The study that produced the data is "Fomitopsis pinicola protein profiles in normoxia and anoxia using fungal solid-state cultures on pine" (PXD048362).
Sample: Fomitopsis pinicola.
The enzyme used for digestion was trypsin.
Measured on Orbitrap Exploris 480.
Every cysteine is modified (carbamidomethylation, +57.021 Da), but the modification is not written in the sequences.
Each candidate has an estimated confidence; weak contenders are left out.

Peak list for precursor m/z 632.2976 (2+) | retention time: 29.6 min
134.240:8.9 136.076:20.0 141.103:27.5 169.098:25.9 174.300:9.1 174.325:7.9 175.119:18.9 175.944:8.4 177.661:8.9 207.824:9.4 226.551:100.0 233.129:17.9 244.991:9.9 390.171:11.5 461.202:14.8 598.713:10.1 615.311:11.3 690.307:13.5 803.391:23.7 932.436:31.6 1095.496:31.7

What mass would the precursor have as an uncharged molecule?
1262.581 Da [(m/z − 1.00728) × 2].

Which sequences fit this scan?
APYELEEQER, probability 99%

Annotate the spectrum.
y1+ (175.119); y5+ (690.307); y6+ (803.391); y7+ (932.436); y8+ (1095.496); b2+ (169.098); b4+ (461.202); a2+ (141.103); Y immonium (136.076)

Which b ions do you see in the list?
b2 and b4.

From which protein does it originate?
Uncharacterized protein (DAEQUDRAFT_659124, A0A165UDH0, Daedalea quercina), residues 281 to 290; the same sequence is also encoded elsewhere (other genes: 1).

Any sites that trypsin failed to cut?
Missed cleavages: none.

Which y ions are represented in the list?
y1, y5, y6, y7 and y8.